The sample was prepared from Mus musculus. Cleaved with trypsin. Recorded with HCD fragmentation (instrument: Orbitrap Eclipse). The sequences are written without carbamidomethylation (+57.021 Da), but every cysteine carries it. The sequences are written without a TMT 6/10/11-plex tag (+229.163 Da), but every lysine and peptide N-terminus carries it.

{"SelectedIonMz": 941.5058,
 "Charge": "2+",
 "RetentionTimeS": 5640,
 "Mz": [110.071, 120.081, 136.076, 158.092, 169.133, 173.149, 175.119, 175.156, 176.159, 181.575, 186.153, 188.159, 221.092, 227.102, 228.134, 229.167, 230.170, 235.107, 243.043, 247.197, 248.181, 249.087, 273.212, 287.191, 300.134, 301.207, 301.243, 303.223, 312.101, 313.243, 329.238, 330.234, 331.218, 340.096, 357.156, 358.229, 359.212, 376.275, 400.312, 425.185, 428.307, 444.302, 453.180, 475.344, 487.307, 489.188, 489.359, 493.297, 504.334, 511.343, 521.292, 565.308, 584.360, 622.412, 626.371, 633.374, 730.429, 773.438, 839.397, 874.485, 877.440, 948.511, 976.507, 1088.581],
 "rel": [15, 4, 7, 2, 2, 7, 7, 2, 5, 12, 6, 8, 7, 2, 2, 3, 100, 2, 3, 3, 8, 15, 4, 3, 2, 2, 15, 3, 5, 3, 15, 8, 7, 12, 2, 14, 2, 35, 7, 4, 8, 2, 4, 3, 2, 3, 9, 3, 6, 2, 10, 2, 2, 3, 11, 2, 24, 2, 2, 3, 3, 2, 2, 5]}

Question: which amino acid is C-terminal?
Lysine, i.e. K.

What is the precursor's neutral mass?
First m/z − 1.00728, then × 2: 1880.997 Da.

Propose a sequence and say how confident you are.
VVM[Oxidation]DFTVDPEQK (confident, 99%)

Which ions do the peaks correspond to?
y1: 376.275
y2: 504.334
y3: 633.374
y4: 730.429
b1: 329.238
b2: 428.307
y2-17: 487.307
b3-64: 511.343
b4-64: 626.371
b5-64: 773.438
b6-64: 874.485
b8-64: 1088.581
a1: 301.243
a2: 400.312
imm F: 120.081
cleaved tag: 230.170